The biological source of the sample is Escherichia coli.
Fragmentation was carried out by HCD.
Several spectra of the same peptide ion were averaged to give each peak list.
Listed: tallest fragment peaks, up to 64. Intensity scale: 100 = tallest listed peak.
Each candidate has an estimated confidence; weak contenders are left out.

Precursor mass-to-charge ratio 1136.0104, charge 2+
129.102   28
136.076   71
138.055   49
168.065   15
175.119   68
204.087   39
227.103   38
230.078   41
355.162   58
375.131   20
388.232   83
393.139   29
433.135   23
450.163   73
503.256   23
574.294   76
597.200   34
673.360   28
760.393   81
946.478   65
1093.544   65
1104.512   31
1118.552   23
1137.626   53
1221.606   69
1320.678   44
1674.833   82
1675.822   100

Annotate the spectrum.
- y14 iso1, 1675.822
- y3, 388.232
- y14, 1674.833
- y7, 760.393
- y5, 574.294
- b4, 450.163
- immonium Y, 136.076
- y10, 1221.606
- y1, 175.119
- y9, 1093.544
- y8, 946.478
- internal-PEQ, 355.162
- y11, 1320.678
- b2, 230.078
- internal-PE, 227.103
- b5, 597.200
- b3, 393.139
- y6, 673.360
- y4, 503.256
- b4-NH3, 433.135
- b3-H2O, 375.131

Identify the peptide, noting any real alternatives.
{"NDYGM(+15.99)PEQVQFWSVADNVR": "99%"}

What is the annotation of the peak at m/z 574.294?
m/z 574.294 is identified as y5, representing the last 5 residues (ADNVR), charge 1+.

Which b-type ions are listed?
b2, b3, b4 and b5.

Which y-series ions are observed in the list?
y1, y3, y4, y5, y6, y7, y8, y9, y10, y11 and y14.